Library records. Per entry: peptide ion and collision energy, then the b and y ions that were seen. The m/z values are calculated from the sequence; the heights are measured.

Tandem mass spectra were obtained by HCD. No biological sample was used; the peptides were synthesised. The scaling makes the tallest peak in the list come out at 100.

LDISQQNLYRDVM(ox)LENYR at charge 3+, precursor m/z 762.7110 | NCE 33
175.119 18 y1
229.118 55 b2
338.182 2 y2
342.202 10 b3
429.234 6 b4
452.225 13 y3
557.293 4 b5
581.268 9 y4
606.296 10 y9^2
687.827 24 y10^2
694.352 13 y5
744.369 18 y11^2
799.394 4 b7
801.391 37 y12^2
841.387 10 y6
865.420 47 y13^2
929.449 35 y14^2
940.456 8 y7
972.965 100 y15^2
1029.507 34 y16^2
1087.021 22 y17^2

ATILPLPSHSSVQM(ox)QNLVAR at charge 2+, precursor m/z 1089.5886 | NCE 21
175.119 6 y1
246.156 4 y2
286.176 18 b3
345.224 3 y3
399.260 16 b4
496.313 8 b5
609.397 16 b6
785.394 34 y14^2
793.482 3 b8
890.462 100 y16^2
930.541 7 b9
947.004 21 y17^2
1003.546 4 y18^2
1017.573 3 b10
1074.572 4 y9
1161.604 5 y10
1203.673 3 b12
1248.636 6 y11
1385.695 3 y12
1569.780 23 y14
1779.917 20 y16

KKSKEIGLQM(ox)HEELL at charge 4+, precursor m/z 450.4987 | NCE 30
129.102 39 b2^2
132.102 58 y1
201.127 5 b5^3
245.186 3 y2
257.197 2 b2
301.187 1 b5^2
344.229 2 b3
357.729 6 b6^2
386.240 4 b7^2
432.908 5 b11^3
472.324 1 b4
475.922 28 b12^3
506.811 3 b9^2
518.936 100 b13^3
556.631 15 b14^3
557.631 2 y14^3
601.367 4 b5
640.330 3 y5
648.858 9 b11^2
713.380 7 b12^2
777.901 28 b13^2
884.556 1 b8

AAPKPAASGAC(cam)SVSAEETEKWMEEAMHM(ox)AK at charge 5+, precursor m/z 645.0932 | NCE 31
143.081 48 b2
147.113 34 y1
240.134 28 b3
352.665 8 y6^2
365.185 24 y3
376.208 9 b9^2
465.282 28 b5
481.707 10 y8^2
502.244 34 y4
536.319 9 b6
546.576 9 y13^3
547.227 11 y9^2
607.356 18 b7
632.604 10 y15^3
633.285 26 y5
656.283 23 y16^3
685.294 83 y17^3
694.388 12 b8
704.315 48 y11^2
704.322 48 y6
718.316 15 y18^3
747.327 26 y19^3
751.410 68 b9
768.836 17 y12^2
800.671 19 y20^3
819.360 26 y13^2
822.447 46 b10
833.364 29 y7
883.881 30 y14^2
948.402 29 y15^2
952.077 17 y26^3
962.407 20 y8
983.921 22 y16^2
1027.437 100 y17^2
1076.971 19 y18^2
1093.448 18 y9
1120.487 14 y19^2
1279.527 14 y10

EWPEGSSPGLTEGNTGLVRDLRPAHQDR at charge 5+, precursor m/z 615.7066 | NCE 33
175.119 29 y1
316.129 8 b2
331.518 9 y8^3
362.180 3 y6^2
440.231 3 y7^2
496.773 100 y8^2
545.301 7 y14^3
583.315 17 y15^3
602.322 41 y16^3
632.337 4 y10^2
645.337 41 y17^3
679.019 57 y18^3
716.714 9 y19^3
723.353 7 y6
735.721 18 y20^3
768.072 36 y21^3
797.083 8 y22^3
845.100 18 y24^3
888.115 7 y25^3

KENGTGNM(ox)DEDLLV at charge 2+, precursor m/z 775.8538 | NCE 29
118.086 9 y1
231.170 93 y2
258.145 6 b2
372.188 13 b3
424.682 5 b8^2
429.209 9 b4
482.195 6 b9^2
530.257 16 b5
546.717 12 b10^2
604.230 96 b11^2
660.772 24 b12^2
701.321 12 b7
848.357 15 b8
963.384 11 b9
1092.426 9 b10
1207.453 100 b11
1320.537 55 b12

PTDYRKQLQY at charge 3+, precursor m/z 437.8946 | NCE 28
182.081 100 y1
199.108 10 b2
310.140 37 y2
314.135 24 b3
423.224 19 y3
445.230 32 b7^2
499.775 42 y7^2
501.772 16 b8^2
557.288 37 y8^2
565.801 45 b9^2
607.812 83 y9^2
633.299 4 b5
761.394 8 b6
889.453 5 b7

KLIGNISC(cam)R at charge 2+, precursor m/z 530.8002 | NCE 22
175.119 3 y1
242.186 29 b2
355.270 19 b3
410.211 4 y7^2
412.292 6 b4
422.182 14 y3
466.753 6 y8^2
535.266 7 y4
639.419 6 b6
649.309 6 y5
706.330 53 y6
819.414 100 y7
886.482 5 b8
932.498 59 y8